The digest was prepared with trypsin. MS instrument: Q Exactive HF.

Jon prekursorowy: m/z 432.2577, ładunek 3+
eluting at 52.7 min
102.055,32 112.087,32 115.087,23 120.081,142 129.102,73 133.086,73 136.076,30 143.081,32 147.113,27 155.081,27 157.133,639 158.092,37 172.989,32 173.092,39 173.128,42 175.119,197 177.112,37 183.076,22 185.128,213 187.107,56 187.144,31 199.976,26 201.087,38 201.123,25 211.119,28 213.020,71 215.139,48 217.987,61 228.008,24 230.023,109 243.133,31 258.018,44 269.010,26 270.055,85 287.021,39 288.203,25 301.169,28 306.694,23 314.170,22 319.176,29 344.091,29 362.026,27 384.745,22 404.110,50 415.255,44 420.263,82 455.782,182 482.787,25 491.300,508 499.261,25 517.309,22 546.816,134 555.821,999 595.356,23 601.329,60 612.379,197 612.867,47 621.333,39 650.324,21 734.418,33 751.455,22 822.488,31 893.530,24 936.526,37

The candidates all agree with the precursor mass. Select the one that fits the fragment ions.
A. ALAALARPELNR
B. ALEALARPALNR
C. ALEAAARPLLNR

C - ALEAAARPLLNR. Matched b and y ions by option: 4 for A, 8 for B and 10 for C.

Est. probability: 0.99
Peaks accounted for: y1 = 175.119; y5 = 612.379; y5++ = 306.694; y6++ = 384.745; y7++ = 420.263; y8++ = 455.782; y9++ = 491.300; y10++ = 555.821; b2 = 185.128; b3 = 314.170; y1-NH3 = 158.092; y5-NH3 = 595.356; y6-NH3 = 751.455; y7-NH3 = 822.488; y9-NH3++ = 482.787; y10-H2O++ = 546.816; a2 = 157.133; int. AA-CO = 115.087; int. AA = 143.081; int. EA-CO = 173.092; int. EA-H2O = 183.076; int. EA = 201.087; int. LE-CO = 215.139; int. LE = 243.133; E immonium = 102.055; R-NH3 immonium = 112.087